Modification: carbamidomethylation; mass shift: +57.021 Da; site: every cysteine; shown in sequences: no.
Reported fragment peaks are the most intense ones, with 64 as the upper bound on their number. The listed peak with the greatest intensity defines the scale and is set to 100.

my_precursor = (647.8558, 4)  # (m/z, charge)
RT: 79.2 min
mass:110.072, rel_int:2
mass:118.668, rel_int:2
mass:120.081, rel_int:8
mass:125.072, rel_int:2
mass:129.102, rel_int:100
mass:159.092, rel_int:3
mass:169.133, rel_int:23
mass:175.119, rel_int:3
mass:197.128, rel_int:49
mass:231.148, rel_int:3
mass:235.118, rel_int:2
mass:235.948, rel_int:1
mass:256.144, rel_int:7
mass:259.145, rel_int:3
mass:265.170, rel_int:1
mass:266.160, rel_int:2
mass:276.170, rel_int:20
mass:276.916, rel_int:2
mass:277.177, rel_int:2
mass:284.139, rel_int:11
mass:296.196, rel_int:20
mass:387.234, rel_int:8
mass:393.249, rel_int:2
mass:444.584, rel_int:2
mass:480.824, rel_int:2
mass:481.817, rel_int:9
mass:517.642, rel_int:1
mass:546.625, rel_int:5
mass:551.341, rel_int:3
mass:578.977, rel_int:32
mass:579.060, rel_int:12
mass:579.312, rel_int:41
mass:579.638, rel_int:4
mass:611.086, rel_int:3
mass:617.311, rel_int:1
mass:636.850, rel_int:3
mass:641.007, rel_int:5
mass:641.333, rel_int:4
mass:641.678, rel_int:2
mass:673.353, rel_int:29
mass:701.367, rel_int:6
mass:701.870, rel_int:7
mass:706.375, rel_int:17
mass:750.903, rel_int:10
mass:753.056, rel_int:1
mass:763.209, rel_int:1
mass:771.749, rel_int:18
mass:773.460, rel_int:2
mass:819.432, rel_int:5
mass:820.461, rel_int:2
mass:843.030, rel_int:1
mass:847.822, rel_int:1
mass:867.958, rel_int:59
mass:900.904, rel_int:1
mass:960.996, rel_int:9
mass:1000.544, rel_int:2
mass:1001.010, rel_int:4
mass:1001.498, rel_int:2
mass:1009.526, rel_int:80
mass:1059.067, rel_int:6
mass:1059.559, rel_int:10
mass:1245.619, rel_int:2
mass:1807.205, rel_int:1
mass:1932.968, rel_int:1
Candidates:
- FKPVVPWPHVEGVEVDLESIRR	0.99
Modified residues: none; Elemental formula: C120H186N32O32; Intensity explained: 77%; Bonds covered: 12 of 21; Precursor neutral mass: 2587.394 Da; Order not shown by the fragments: P3-V4, G12-D16, L17-R21
Matched peaks:
mass:110.072, rel_int:2, annotation:H immonium
mass:118.668, rel_int:2, annotation:unknown
mass:120.081, rel_int:8, annotation:F immonium
mass:125.072, rel_int:2, annotation:unknown
mass:129.102, rel_int:100, annotation:unknown
mass:159.092, rel_int:3, annotation:W immonium
mass:169.133, rel_int:23, annotation:int. PV-CO
mass:175.119, rel_int:3, annotation:y1
mass:197.128, rel_int:49, annotation:int. PV
mass:231.148, rel_int:3, annotation:unknown
mass:235.118, rel_int:2, annotation:int. PH
mass:235.948, rel_int:1, annotation:unknown
mass:256.144, rel_int:7, annotation:int. PW-CO
mass:259.145, rel_int:3, annotation:b2-NH3
mass:265.170, rel_int:1, annotation:unknown
mass:266.160, rel_int:2, annotation:unknown
mass:276.170, rel_int:20, annotation:b2
mass:276.916, rel_int:2, annotation:unknown
mass:277.177, rel_int:2, annotation:b5-H2O²⁺
mass:284.139, rel_int:11, annotation:int. PW
mass:296.196, rel_int:20, annotation:int. PVV
mass:387.234, rel_int:8, annotation:y6²⁺
mass:393.249, rel_int:2, annotation:int. PVVP
mass:444.584, rel_int:2, annotation:unknown
mass:480.824, rel_int:2, annotation:unknown
mass:481.817, rel_int:9, annotation:unknown
mass:517.642, rel_int:1, annotation:unknown
mass:546.625, rel_int:5, annotation:y14³⁺
mass:551.341, rel_int:3, annotation:unknown
mass:578.977, rel_int:32, annotation:y15³⁺
mass:579.060, rel_int:12, annotation:y20⁴⁺
mass:579.312, rel_int:41, annotation:y15³⁺ 13C
mass:579.638, rel_int:4, annotation:unknown
mass:611.086, rel_int:3, annotation:y21⁴⁺
mass:617.311, rel_int:1, annotation:unknown
mass:636.850, rel_int:3, annotation:y11²⁺
mass:641.007, rel_int:5, annotation:y16³⁺
mass:641.333, rel_int:4, annotation:unknown
mass:641.678, rel_int:2, annotation:unknown
mass:673.353, rel_int:29, annotation:y17³⁺
mass:701.367, rel_int:6, annotation:y12²⁺
mass:701.870, rel_int:7, annotation:y12²⁺ 13C
mass:706.375, rel_int:17, annotation:y18³⁺
mass:750.903, rel_int:10, annotation:y13²⁺
mass:753.056, rel_int:1, annotation:unknown
mass:763.209, rel_int:1, annotation:unknown
mass:771.749, rel_int:18, annotation:y20³⁺
mass:773.460, rel_int:2, annotation:y6
mass:819.432, rel_int:5, annotation:y14²⁺
mass:820.461, rel_int:2, annotation:unknown
mass:843.030, rel_int:1, annotation:unknown
mass:847.822, rel_int:1, annotation:unknown
mass:867.958, rel_int:59, annotation:y15²⁺
mass:900.904, rel_int:1, annotation:unknown
mass:960.996, rel_int:9, annotation:y16²⁺
mass:1000.544, rel_int:2, annotation:unknown
mass:1001.010, rel_int:4, annotation:y17-NH3²⁺
mass:1001.498, rel_int:2, annotation:unknown
mass:1009.526, rel_int:80, annotation:y17²⁺
mass:1059.067, rel_int:6, annotation:y18²⁺
mass:1059.559, rel_int:10, annotation:y18²⁺ 13C
mass:1245.619, rel_int:2, annotation:unknown
mass:1807.205, rel_int:1, annotation:unknown
mass:1932.968, rel_int:1, annotation:unknown

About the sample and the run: Organism: Homo sapiens. Digestion enzyme: trypsin. Fragmentation used: HCD.